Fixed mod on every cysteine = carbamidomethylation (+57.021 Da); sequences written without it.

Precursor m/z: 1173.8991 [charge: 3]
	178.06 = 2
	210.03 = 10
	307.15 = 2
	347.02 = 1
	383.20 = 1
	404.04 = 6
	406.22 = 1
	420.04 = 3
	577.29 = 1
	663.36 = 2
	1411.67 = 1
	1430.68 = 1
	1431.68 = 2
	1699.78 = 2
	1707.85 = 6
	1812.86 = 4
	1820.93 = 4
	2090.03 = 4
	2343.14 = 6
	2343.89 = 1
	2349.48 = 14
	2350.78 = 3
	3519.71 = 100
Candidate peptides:
#1 SQCLAEVERDELPGDLPSLAADFVEDKEVCK	0.60
Observed mass: 3518.675 Da
Fragment ions: 307.15 -> y2; 406.22 -> y3; 663.36 -> y5; 1430.68 -> b12; 1699.78 -> b15; 1707.85 -> y15; 1812.86 -> b16; 1820.93 -> y16; 2090.03 -> y19

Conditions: The sample under study is from Canis lupus familiaris. Plasma protein clean-up, urea solubilisation, DTT reduction, iodoacetamide alkylation, tryptic digestion; nano-LC (Ultimate 3000, C18) with positive-mode MS/MS on a Bruker Q-TOF compact; MaxQuant label-free quantification. Recorded for this sample: material: blood plasma (pooled within group); health: diabetes mellitus; time: day 0; method: nano-LC C18, positive mode, Q-TOF compact, label-free. The proteins underwent trypsin digestion. Fragments were measured at unit resolution, so match them within 0.5 m/z.